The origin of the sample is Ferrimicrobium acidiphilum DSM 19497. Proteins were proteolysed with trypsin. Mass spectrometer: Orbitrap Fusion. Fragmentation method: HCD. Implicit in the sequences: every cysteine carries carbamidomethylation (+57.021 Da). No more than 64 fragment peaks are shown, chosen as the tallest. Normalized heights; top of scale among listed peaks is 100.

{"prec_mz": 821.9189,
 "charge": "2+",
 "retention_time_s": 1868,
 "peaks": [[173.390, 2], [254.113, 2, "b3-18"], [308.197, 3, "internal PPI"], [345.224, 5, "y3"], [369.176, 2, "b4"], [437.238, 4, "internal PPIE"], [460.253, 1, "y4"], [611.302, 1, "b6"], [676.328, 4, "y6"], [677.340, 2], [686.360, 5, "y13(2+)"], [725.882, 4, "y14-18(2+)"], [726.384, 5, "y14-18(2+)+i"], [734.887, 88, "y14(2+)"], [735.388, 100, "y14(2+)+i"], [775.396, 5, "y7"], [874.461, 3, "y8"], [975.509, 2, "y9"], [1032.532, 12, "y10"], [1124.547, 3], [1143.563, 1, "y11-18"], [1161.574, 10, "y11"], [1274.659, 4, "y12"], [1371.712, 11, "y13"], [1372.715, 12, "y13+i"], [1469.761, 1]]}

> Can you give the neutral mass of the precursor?
1641.823 Da. Working: subtract the proton mass 1.00728 from the m/z, then multiply by 2.

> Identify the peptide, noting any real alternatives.
SSPPIEGTVVSEDLGR
Confidence: confident, 99%

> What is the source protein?
RNA polymerase sigma factor SigB (sigB, A0A0D8FSN5), residues 339 to 354.

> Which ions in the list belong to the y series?
y3, y4, y6, y7, y8, y9, y10, y11, y12, y13 and y14.

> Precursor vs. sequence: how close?
Since the calculated m/z is 821.9178, the error works out to +1.4 ppm.

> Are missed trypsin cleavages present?
None.